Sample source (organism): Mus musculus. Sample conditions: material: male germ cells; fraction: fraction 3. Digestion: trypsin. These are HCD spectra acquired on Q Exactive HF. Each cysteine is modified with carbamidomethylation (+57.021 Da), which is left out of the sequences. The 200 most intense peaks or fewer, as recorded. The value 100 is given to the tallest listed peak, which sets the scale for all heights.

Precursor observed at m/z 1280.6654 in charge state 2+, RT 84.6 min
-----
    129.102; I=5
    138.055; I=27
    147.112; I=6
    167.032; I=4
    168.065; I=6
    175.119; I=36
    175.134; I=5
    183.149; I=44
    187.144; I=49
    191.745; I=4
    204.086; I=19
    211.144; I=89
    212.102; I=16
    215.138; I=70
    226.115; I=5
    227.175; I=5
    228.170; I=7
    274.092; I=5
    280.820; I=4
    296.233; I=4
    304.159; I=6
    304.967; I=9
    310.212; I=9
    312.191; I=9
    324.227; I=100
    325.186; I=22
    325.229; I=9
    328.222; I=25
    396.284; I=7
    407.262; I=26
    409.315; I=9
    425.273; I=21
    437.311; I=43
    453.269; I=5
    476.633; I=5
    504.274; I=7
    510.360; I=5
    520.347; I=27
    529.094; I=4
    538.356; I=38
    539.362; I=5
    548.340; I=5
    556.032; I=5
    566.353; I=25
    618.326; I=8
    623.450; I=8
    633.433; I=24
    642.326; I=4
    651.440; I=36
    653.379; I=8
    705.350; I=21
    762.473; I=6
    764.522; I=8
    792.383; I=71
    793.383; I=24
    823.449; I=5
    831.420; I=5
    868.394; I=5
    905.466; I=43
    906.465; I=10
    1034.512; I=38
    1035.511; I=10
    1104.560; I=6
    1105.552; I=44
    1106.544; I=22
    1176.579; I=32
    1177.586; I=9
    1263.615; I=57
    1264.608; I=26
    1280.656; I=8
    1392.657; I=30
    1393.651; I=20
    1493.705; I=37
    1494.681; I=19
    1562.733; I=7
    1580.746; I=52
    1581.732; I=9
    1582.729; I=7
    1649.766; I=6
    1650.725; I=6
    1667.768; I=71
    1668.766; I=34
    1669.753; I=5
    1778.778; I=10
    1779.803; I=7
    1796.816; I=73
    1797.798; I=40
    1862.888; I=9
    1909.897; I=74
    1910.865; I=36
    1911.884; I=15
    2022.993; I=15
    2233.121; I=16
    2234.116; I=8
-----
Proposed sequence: TLLPLLLESSTESAAEISSNSLER, probability 99%
PTMs: none
Chemical formula: C109H186N28O42
Monoisotopic mass: 2559.3279 Da
Error: -4.6 ppm
Explained intensity: 79%
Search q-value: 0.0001
Protein's organism: Mus musculus
Observed mass: 2559.316 Da
Residues whose order the peaks leave open: T1-L2, S21-L22
What each peak is:
| m/z | ion |
|---|---|
| 175.119 | y1 |
| 183.149 | internal LP-CO |
| 187.144 | a2 |
| 211.144 | internal LP |
| 215.138 | b2 |
| 227.175 | internal LL |
| 304.159 | y2 |
| 310.212 | b3-H2O |
| 324.227 | internal LLP |
| 325.229 | internal LLP M+1 |
| 328.222 | b3 |
| 407.262 | b4-H2O |
| 425.273 | b4 |
| 437.311 | internal LLPL |
| 504.274 | y4 |
| 520.347 | b5-H2O |
| 538.356 | b5 |
| 539.362 | b5 M+1 |
| 566.353 | internal PLLLE |
| 618.326 | y5 |
| 623.450 | a6 |
| 633.433 | b6-H2O |
| 651.440 | b6 |
| 705.350 | y6 |
| 764.522 | b7 |
| 792.383 | y7 |
| 793.383 | y7 M+1 |
| 905.466 | y8 |
| 906.465 | y8 M+1 |
| 1034.512 | y9 |
| 1035.511 | y9 M+1 |
| 1105.552 | y10 |
| 1176.579 | y11 |
| 1177.586 | y11 M+1 |
| 1263.615 | y12 |
| 1264.608 | y12 M+1 |
| 1392.657 | y13 |
| 1393.651 | y13 M+1 |
| 1493.705 | y14 |
| 1562.733 | y15-H2O |
| 1580.746 | y15 |
| 1649.766 | y16-H2O |
| 1650.725 | y16-NH3 |
| 1667.768 | y16 |
| 1668.766 | y16 M+1 |
| 1778.778 | y17-H2O |
| 1796.816 | y17 |
| 1909.897 | y18 |
| 2022.993 | y19 |
| 2233.121 | y21 |
| 2234.116 | y21 M+1 |